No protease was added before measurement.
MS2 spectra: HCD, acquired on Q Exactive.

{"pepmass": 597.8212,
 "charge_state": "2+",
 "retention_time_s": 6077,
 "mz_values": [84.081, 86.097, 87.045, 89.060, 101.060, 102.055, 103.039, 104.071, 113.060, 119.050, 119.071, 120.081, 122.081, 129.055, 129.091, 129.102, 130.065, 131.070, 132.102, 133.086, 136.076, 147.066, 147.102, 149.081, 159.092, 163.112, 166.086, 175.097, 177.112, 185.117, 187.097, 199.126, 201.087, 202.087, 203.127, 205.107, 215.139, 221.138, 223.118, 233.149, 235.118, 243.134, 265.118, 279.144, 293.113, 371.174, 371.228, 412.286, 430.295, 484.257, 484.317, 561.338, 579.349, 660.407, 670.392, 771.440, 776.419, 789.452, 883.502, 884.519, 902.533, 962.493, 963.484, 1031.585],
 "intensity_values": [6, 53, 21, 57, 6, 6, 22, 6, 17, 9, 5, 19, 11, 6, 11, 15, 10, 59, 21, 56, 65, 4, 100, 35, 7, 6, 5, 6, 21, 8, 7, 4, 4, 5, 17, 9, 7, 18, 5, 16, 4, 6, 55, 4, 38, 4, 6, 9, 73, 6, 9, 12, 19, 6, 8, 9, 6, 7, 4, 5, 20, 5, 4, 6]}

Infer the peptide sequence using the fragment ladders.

The precursor at m/z 597.8212 with charge 2+ has a neutral mass of 1193.628 Da.

y ladder, starting at 19.018 for water plus a proton, read from the C-terminus:
y1 132.102: +113.084 = L/I
y2 233.149: +101.047 = T
y 660.407: +427.258 = a gap (residues unknown)
y 789.452: +129.045 = E
y 902.533: +113.081 = L/I
y 1031.585: +129.052 = E
From the final y ion to the full peptide (MH+): 163.05 = Y

b series, read from the N-terminus, beginning at a proton (1.007):
b2 293.113: +292.106 = a gap that could be E + Y
b 776.419: +483.306 = a gap (residues unknown)
b 962.493: +186.074 = W
Step from the last b ion to MH+ less water: 214.13 = a gap that could be L/I + T

The complement of y 660.407 lies 241.18 from b 776.419: a gap that could be K + L/I

These singly charged ions give only part of the sequence: YELE[241.18]WTL. I and L are not distinguished.

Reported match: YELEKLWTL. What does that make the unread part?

- KL: calculated 241.179, observed 241.18
Whole peptide: calculated 1193.633 Da, measured 1193.628.

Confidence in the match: 90%
Peak identities: 132.102 (y1) | 233.149 (y2) | 660.407 (y5) | 789.452 (y6) | 902.533 (y7) | 1031.585 (y8) | 293.113 (b2) | 776.419 (b6) | 962.493 (b7) | 215.139 (y2-H2O) | 771.440 (y6-H2O) | 884.519 (y7-H2O) | 265.118 (a2) | 371.228 (LEK internal) | 84.081 (K-NH3 immonium) | 86.097 (L/I immonium) | 102.055 (E immonium) | 136.076 (Y immonium) | 159.092 (W immonium)